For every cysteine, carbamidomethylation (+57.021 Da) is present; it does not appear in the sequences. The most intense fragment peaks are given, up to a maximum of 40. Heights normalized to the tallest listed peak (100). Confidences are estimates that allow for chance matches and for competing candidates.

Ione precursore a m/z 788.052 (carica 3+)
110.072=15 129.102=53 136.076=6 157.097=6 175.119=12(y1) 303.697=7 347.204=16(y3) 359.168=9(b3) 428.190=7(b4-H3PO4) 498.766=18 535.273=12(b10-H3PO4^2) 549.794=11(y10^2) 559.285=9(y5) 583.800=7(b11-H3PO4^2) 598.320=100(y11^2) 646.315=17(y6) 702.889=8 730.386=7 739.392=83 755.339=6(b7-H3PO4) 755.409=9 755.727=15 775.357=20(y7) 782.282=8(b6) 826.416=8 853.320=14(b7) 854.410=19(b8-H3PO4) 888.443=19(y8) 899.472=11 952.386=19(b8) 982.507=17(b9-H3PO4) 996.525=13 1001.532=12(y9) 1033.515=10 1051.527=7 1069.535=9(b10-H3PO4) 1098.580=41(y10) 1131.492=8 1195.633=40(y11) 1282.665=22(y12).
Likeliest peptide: RSDS[Phospho]QQAVKSPPLLESPDATR
Probability: 90%
Other candidates: RS[Phospho]DSQQAVKSPPLLESPDATR - 10%
The fragments leave the site open.
Mods: phosphorylation on S4
Elemental formula: C95H161N30O38P
Monoisotopic mass: 2361.1326 Da
Cleavages seen: 14 of 20
Protein: Sorting nexin-17 (SNX17, Q15036)
Position in protein: 406-426
Organism: Homo sapiens
Order taken from the database: R1-D3, S4-Q6, P17-D18, A19-T20

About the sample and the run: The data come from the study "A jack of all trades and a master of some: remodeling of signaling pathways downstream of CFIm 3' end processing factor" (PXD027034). The sample under study is from Homo sapiens. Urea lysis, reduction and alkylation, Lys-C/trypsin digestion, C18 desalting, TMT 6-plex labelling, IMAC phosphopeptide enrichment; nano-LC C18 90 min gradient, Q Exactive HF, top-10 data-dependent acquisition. Conditions of this sample: material: cultured cells (cell line). Tandem mass spectra were obtained on Q Exactive HF.